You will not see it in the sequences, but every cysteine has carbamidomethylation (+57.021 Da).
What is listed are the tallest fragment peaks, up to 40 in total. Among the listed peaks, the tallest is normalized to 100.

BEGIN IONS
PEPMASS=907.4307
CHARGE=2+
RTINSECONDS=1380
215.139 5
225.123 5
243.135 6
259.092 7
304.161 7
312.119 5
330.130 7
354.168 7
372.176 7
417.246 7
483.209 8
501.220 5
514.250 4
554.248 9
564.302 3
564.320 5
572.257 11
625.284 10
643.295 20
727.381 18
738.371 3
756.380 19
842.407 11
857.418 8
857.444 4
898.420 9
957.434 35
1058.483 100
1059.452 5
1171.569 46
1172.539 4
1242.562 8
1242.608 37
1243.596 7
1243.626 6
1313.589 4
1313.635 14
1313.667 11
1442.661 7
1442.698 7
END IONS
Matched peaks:
m/z 304.16: y2
m/z 417.25: y3
m/z 564.32: y4
m/z 727.38: y5
m/z 842.41: y6
m/z 957.43: y7
m/z 1058.48: y8
m/z 1171.57: y9
m/z 1242.61: y10
m/z 1313.64: y11
m/z 1442.70: y12
m/z 243.14: b2
m/z 372.18: b3
m/z 501.22: b4
m/z 572.26: b5
m/z 643.30: b6
m/z 756.38: b7
m/z 857.42: b8
m/z 225.12: b2-H2O
m/z 354.17: b3-H2O
m/z 483.21: b4-H2O
m/z 554.25: b5-H2O
m/z 625.28: b6-H2O
m/z 738.37: b7-H2O
m/z 215.14: a2
m/z 898.42: precursor-H2O++
m/z 259.09: int(EE)
m/z 312.12: int(EEA-H2O)
m/z 330.13: int(EEA)
Top hit: ELEEAALTDDYFIER
Match probability: 99%
Other contenders: -
Monoisotopic mass: 1812.8418 Da; Precursor error: +2.8 ppm; Backbone bonds with an ion: 12 of 14; Measured neutral mass: 1812.847 Da; Order not fixed by the main ion series: E1-L2, E14-R15

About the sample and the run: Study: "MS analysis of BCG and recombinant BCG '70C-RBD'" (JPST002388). Conditions of this sample: organism: Mycobacterium bovis BCG; medium: Sauton medium; extract: SDS-PAGE gel band, in-gel trypsin digest. Digested with trypsin. Which instrument? TripleTOF 5600.